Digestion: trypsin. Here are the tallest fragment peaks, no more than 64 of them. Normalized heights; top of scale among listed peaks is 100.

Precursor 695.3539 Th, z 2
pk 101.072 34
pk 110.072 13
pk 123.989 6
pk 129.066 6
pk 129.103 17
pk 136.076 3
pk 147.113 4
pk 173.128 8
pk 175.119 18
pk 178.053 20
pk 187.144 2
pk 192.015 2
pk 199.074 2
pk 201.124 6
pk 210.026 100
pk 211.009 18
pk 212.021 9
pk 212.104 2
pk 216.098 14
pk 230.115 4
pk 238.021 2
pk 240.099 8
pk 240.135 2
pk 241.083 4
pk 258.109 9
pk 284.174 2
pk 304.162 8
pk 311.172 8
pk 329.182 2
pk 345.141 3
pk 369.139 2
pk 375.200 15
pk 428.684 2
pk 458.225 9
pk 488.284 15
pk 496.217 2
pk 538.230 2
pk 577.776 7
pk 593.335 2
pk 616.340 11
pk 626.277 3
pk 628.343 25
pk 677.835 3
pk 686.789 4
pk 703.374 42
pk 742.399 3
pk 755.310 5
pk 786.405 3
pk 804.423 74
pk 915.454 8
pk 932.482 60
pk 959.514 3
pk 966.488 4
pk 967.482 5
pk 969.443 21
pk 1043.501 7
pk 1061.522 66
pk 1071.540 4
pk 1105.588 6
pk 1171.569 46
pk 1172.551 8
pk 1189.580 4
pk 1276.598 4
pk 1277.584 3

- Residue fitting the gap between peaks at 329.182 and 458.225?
  Difference 129.043, in line with glutamate (E) (residue mass 129.043).

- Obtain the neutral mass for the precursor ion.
  By the relation M = (m/z − 1.00728) × 2, M is 1388.693 Da.

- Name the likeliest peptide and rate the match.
  LSQEQTSQLAER [99%]

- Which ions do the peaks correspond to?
  Imm-Q 101.072, a2 173.128, y1 175.119, b2 201.124, int QT-H2O 212.104, int SQ 216.098, int QT 230.115, int QE-H2O 240.099, int QE 258.109, y2 304.162, b3-H2O 311.172, b3 329.182, int SQE 345.141, y3 375.200, b4 458.225, y4 488.284, y5 616.340, y6 703.374, y7-H2O 786.405, y7 804.423, y8-NH3 915.454, y8 932.482, y9 1061.522, y10-H2O 1171.569, y10-NH3 1172.551, y10 1189.580

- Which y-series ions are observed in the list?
  y1, y2, y3, y4, y5, y6, y7, y8, y9 and y10.

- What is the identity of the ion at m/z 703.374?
  m/z 703.374 is labelled y6, which refers to the last 6 residues (SQLAER), charge 1+.